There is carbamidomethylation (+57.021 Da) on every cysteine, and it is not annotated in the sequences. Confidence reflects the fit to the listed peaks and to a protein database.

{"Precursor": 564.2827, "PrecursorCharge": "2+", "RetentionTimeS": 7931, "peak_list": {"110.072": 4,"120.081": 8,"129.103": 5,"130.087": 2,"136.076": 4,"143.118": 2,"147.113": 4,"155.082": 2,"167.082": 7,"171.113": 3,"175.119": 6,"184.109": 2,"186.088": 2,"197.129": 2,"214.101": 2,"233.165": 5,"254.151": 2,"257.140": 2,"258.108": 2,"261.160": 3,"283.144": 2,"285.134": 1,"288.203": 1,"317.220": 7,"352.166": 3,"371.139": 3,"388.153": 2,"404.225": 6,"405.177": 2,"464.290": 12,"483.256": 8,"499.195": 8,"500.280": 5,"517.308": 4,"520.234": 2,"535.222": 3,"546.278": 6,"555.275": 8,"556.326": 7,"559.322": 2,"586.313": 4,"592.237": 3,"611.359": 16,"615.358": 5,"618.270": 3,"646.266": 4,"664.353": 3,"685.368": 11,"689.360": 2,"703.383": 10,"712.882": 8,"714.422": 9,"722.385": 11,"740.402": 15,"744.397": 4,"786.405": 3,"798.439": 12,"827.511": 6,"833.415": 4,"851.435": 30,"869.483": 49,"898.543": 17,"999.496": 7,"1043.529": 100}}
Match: QMQEFFGLK [near certain]
PTMs: none; Elemental formula: C52H78N12O14S; Monoisotopic mass: 1126.5481 Da; Precursor error: +2.4 ppm; Matched intensity: 29%; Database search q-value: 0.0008; Taxon: Homo sapiens; Measured neutral mass: 1126.551 Da; Stretches of unproven order: M2-Q3, G7-L8
Matched peaks: 120.081 -> imm F, 129.103 -> y1-H2O, 130.087 -> y1-NH3, 147.113 -> y1, 317.220 -> y3, 352.166 -> FFG internal, 371.139 -> b3-NH3, 405.177 -> QEF internal, 464.290 -> y4, 499.195 -> b4-H2O, 555.275 -> prec-H2O²⁺, 611.359 -> y5, 646.266 -> b5-H2O, 722.385 -> y6-H2O, 740.402 -> y6, 851.435 -> y7-NH3, 999.496 -> y8

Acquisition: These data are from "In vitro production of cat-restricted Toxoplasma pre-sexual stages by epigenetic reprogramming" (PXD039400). Species listed for the study: Homo sapiens and Toxoplasma gondii RH. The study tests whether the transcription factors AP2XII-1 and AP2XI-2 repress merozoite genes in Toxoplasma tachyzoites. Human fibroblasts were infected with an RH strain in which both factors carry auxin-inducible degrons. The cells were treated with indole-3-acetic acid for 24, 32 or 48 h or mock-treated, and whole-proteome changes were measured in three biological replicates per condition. Infected human fibroblasts were lysed in cell lysis buffer. Proteins were stacked on a NuPAGE gel and digested in-gel with trypsin. NanoLC-MS/MS used a 200 cm µPAC column, a 360-min gradient and a Q Exactive HF. Conditions of this sample: strain: RH AP2XII-1 mAID / AP2XI-2 mAID; material: infected human foreskin fibroblast cells; genotype: AP2XII-1 and AP2XI-2 conditional double knockdown (auxin-inducible degron); treatment: indole-3-acetic acid (AP2 depletion); time: 48 h; medium: DMEM with 10% fetal bovine serum. The digesting enzyme was trypsin. Mass spectrometer used: Q Exactive HF.